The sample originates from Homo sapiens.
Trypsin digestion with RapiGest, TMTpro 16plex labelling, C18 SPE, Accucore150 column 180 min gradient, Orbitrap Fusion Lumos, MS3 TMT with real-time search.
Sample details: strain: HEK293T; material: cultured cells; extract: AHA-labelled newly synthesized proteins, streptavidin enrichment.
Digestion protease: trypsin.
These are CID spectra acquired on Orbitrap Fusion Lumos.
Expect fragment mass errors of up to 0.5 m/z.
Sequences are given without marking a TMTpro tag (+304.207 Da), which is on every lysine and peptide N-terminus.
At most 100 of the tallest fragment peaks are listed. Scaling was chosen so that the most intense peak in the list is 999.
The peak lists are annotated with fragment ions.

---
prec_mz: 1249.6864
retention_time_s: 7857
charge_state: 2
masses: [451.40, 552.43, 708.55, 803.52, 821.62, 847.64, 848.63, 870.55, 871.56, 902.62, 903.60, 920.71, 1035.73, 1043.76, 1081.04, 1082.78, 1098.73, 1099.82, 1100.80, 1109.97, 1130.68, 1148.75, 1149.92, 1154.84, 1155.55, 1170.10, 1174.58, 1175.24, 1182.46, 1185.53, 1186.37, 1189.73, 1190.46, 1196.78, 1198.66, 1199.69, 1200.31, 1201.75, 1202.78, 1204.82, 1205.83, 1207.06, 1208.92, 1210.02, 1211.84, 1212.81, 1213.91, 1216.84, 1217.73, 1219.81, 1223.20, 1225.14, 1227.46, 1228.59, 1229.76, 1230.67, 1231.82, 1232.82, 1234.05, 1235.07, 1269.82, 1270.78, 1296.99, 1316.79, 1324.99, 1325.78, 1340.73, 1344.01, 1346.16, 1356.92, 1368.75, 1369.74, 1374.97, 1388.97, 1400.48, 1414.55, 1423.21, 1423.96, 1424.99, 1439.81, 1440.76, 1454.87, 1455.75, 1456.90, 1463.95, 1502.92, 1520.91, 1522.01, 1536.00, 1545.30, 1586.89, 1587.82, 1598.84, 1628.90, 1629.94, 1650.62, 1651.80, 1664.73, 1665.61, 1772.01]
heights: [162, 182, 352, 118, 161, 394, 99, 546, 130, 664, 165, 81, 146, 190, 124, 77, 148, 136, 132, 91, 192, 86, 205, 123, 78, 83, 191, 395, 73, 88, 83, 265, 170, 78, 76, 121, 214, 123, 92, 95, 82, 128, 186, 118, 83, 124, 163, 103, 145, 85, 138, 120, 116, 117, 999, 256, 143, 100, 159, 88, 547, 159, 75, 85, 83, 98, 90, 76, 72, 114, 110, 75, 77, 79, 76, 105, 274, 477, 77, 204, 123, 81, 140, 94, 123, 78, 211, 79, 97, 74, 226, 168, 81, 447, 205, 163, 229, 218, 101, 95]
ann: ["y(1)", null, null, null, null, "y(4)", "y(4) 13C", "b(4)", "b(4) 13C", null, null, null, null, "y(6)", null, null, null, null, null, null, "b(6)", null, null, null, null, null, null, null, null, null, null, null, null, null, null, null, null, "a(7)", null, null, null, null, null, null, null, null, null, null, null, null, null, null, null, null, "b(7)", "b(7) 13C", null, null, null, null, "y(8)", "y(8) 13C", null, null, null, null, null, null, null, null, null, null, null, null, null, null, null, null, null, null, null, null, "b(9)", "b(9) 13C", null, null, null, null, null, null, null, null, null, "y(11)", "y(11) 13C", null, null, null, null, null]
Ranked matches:
#1 WTYDPYVPEPVPWLK [90%]
Modified residues: only the fixed ones | Elemental formula: C111[13C]14H178N20[15N]4O29 | Cleavages seen: 6 of 14 | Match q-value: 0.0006